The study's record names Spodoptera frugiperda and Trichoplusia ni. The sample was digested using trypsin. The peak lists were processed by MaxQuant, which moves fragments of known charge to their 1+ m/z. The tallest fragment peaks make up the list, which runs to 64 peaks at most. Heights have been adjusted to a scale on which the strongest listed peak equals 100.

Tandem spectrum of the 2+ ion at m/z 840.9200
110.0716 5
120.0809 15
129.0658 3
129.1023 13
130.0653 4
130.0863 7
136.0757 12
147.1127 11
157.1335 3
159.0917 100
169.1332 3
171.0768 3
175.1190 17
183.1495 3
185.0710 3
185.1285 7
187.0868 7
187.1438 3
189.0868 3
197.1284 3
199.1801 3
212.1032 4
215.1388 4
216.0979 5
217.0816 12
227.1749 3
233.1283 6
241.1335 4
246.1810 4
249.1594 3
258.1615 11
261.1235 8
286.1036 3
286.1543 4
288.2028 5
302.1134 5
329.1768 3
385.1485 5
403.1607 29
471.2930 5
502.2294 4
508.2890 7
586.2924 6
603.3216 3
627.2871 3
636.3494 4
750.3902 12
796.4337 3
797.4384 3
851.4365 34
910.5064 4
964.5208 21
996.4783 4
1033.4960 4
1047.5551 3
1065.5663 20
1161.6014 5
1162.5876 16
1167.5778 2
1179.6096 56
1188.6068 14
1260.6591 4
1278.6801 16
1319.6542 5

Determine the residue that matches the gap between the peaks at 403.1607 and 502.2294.
Difference 99.0687, in line with valine (V) (residue mass 99.0684).

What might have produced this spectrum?
1. TDWVNTLTNQGYLR	99%

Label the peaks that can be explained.
159.0917 = immonium W, 1179.6096 = y(10), 851.4365 = y(7), 403.1607 = b(3), 964.5208 = y(8), 1065.5663 = y(9), 175.1190 = y(1), 1278.6801 = y(11), 1162.5876 = y(10)-NH3, 217.0816 = b(2), 750.3902 = y(6), 136.0757 = immonium Y, 258.1615 = internal-WV-CO, 508.2890 = y(4), 288.2028 = y(2), 385.1485 = b(3)-H2O, 1161.6014 = y(10)-H2O, 216.0979 = internal-NT, 302.1134 = internal-DW, 1260.6591 = y(11)-H2O, 215.1388 = internal-TL, 636.3494 = y(5), 502.2294 = b(4), 286.1543 = internal-WV, 197.1284 = internal-TL-H2O, 189.0868 = a(2), 1047.5551 = y(9)-H2O, 187.1438 = internal-TL-CO

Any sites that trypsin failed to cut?
No.

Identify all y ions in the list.
y1, y2, y4, y5, y6, y7, y8, y9, y10 and y11.

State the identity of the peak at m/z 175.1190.
m/z 175.1190 is identified as y(1), representing the last residue (R), charge 1+.